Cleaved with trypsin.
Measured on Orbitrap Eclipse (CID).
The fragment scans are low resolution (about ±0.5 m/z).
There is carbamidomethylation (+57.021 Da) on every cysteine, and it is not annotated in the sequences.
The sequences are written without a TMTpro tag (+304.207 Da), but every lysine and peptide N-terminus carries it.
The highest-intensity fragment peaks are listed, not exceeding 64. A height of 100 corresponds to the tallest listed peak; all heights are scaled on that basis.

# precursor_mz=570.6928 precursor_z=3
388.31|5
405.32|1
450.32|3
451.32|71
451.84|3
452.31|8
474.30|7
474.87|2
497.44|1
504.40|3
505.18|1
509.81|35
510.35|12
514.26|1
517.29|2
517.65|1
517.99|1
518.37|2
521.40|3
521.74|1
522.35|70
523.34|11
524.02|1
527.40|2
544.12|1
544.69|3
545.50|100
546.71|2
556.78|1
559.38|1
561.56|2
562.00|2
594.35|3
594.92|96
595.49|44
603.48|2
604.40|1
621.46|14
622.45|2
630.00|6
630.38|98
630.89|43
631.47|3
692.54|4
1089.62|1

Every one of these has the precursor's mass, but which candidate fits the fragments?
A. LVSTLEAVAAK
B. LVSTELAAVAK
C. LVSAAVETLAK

Select B (LVSTELAAVAK). The b and y ions that match come to 5 for A, 7 for B and 5 for C.

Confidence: 95%
Ion assignments:
  451.32 y1
  474.30 b6²⁺
  504.40 y2-H2O
  509.81 b7²⁺
  522.35 y2
  523.34 y2 isotope
  545.50 b8²⁺
  594.92 b9²⁺
  621.46 y3
  622.45 y3 isotope
  630.38 b10²⁺
  692.54 y4